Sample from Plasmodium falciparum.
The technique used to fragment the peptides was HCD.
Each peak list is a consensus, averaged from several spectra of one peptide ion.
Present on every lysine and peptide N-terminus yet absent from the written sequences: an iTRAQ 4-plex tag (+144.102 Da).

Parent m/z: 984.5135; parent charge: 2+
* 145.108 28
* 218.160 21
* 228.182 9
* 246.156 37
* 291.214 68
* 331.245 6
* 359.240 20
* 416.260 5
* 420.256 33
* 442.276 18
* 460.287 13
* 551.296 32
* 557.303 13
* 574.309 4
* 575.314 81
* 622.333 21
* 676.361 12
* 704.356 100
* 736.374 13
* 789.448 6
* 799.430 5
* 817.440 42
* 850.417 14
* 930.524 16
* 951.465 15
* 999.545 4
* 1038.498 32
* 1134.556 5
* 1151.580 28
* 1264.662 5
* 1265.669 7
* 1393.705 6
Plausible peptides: {"TLTDEILSTNNAMEK": "very high"}
PTMs: only the fixed ones
Elemental formula: C77[13C]6H142N20[15N]2O30S
Calculated mass: 1967.0125 Da
Marked peaks:
291.214	y1
420.256	y2
551.296	y3
622.333	y4
736.374	y5
850.417	y6
951.465	y7
1038.498	y8
1151.580	y9
1264.662	y10
1393.705	y11
246.156	b1
359.240	b2
460.287	b3
575.314	b4
704.356	b5
817.440	b6
930.524	b7
1134.556	y9-NH3
442.276	b3-H2O
557.303	b4-H2O
799.430	b6-H2O
999.545	b8-H2O
218.160	a1
331.245	a2
676.361	a5
789.448	a6
145.108	tag ion
1265.669	y10 isotope